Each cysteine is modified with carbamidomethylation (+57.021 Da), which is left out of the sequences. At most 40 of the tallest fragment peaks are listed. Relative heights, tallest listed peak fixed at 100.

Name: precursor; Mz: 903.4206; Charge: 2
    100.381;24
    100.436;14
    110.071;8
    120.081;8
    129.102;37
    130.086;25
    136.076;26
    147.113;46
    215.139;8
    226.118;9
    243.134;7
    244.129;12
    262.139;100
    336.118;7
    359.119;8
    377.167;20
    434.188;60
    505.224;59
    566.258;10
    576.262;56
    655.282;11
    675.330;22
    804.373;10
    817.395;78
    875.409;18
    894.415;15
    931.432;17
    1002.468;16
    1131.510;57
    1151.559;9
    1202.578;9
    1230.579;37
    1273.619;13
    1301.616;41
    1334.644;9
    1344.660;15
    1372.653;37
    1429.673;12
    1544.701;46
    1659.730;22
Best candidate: GDYYRYLAEVAAGDDK
Probability correct: 99%
Competing matches: none
Calculated monoisotopic mass: 1804.8268 Da
Error: -0.1 ppm
Share of listed intensity explained: 92%
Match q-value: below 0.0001
Source protein: 14-3-3 protein zeta/delta (YWHAZ, P63104)
Location: 123-138
Species: Homo sapiens
Precursor neutral mass: 1804.827 Da
What each peak is:
y1-H2O: 129.102
y1-NH3: 130.086
imm Y: 136.076
y1: 147.113
y2-H2O: 244.129
y2: 262.139
b3: 336.118
int(AGDD): 359.119
y3: 377.167
y4: 434.188
y5: 505.224
b9²⁺: 566.258
y6: 576.262
b5: 655.282
y7: 675.330
y8: 804.373
y14²⁺: 817.395
y9: 875.409
prec-H2O²⁺: 894.415
b7: 931.432
b8: 1002.468
b9: 1131.510
y11: 1151.559
a10: 1202.578
b10: 1230.579
a11: 1273.619
b11: 1301.616
a12: 1344.660
b12: 1372.653
b13: 1429.673
b14: 1544.701
b15: 1659.730

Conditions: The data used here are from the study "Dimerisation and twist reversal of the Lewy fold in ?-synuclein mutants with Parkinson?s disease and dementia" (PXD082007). The sample derives from Homo sapiens. Sample details: material: brain; extract: sarkosyl-insoluble fraction; clinical group: Parkinson's disease; method: label-free LC-MS/MS, Q Exactive Plus. Digestion: trypsin. Frag. method: HCD.